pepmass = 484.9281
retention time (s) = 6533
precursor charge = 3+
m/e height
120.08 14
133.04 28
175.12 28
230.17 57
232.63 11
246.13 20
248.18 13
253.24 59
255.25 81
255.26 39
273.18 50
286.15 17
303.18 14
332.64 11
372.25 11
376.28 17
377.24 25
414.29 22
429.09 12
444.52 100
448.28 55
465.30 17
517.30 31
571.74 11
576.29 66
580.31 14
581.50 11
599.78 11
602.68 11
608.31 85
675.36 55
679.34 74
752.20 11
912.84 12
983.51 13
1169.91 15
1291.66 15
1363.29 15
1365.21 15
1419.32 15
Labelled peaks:
120.08	F immonium
133.04	C(cam) immonium
175.12	y1
230.17	tag ion
286.15	y2-NH3
303.18	y2
377.24	b1
448.28	b2
576.29	y4
580.31	a3
608.31	b3
675.36	y5
679.34	b4
Candidates, best first:
  [TMT6plex]-FAC[Carbamidomethyl]AVVC[Carbamidomethyl]IQR: 99%
Modified residues: a TMT 6/10/11-plex tag on the N-terminus, carbamidomethylation on C3 and carbamidomethylation on C7; Formula: C60[13C]4H106N17[15N]O16S2; Mass error: +3.1 ppm; Cleavages seen: 8 of 9

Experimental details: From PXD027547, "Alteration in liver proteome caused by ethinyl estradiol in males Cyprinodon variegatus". The specimen is from Cyprinodon variegatus. The sample: run type: fraction series; material: liver; sex: male; TMT mix: 5 ethinyl estradiol 100 ng/L pools and 5 solvent control (DMSO) pools; time: 7 days exposure. Protease: trypsin. The data come from LTQ Orbitrap Elite.